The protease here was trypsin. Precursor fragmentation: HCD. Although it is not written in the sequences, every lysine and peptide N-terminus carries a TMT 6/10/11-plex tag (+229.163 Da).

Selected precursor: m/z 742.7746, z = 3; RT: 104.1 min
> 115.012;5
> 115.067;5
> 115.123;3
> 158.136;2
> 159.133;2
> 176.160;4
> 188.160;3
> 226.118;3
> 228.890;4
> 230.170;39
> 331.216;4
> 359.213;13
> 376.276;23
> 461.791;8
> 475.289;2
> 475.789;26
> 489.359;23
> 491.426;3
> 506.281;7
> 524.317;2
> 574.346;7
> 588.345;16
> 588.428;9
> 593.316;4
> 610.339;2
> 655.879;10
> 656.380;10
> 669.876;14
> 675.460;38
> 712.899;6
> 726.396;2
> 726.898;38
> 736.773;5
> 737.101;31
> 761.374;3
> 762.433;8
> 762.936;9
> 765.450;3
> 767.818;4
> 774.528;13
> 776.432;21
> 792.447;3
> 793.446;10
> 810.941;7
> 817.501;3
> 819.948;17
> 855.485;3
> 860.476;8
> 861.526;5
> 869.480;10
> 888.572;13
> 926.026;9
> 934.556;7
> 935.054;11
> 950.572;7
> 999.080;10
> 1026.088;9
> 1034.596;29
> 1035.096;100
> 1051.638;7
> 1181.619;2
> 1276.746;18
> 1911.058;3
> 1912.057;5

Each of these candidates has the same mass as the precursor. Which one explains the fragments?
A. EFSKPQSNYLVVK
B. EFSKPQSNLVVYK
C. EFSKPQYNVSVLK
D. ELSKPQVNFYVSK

It's C: EFSKPQYNVSVLK. Ion matches (b and y): 13 for A, 13 for B, 23 for C and 5 for D.

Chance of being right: 99%
Assignments:
376.276 y1+
489.359 y2+
588.428 y3+
675.460 y4+
774.528 y5+
888.572 y6+
1051.638 y7+
1276.746 y9+
817.501 y10++
574.346 y11+++
934.556 y12++
359.213 b1+
506.281 b2+
593.316 b3+
950.572 b4+
475.789 b4++
524.317 b5++
588.345 b6++
669.876 b7++
726.898 b8++
776.432 b9++
819.948 b10++
869.480 b11++
926.026 b12++
810.941 b10-H2O++
860.476 b11-H2O++
331.216 a1+
736.773 prec-H2O+++
737.101 prec-NH3+++
226.118 internal PQ
230.170 whole tag
935.054 y12++ 13C